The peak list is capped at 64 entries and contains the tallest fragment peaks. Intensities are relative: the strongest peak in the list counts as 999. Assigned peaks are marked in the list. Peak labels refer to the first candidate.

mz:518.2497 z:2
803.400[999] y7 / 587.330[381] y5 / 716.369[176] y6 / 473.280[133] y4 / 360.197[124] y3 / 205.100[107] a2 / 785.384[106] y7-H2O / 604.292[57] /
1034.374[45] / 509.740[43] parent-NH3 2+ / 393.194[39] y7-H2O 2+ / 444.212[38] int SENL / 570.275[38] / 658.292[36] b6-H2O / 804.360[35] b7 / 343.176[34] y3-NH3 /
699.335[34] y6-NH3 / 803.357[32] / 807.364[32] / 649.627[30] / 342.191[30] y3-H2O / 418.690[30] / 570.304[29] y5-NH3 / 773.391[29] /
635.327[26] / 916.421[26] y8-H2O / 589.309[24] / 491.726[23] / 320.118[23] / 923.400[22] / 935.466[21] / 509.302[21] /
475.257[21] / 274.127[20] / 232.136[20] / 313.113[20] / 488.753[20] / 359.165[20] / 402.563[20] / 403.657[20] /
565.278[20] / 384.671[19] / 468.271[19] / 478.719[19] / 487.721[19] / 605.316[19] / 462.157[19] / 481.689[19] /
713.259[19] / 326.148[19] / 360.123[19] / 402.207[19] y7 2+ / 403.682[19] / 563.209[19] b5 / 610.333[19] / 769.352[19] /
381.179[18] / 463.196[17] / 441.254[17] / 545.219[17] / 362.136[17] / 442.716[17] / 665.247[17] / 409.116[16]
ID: TMSENLQGR 0.99
PTMs: none; Chemical formula: C40H70N14O16S; Calculated mass: 1034.4815 Da; Mass error: +3.2 ppm; Matched intensity: 70%; Bond coverage: 6 of 8; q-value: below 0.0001; Neutral mass: 1034.485 Da; Order not shown by the fragments: T1-M2, G8-R9

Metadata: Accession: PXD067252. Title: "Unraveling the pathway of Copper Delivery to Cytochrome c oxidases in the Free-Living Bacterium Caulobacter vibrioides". Sample origin: Caulobacter vibrioides NA1000. Sample conditions: strain: NA1000; material: whole cells. The digestion used trypsin. Data were collected on timsTOF Pro.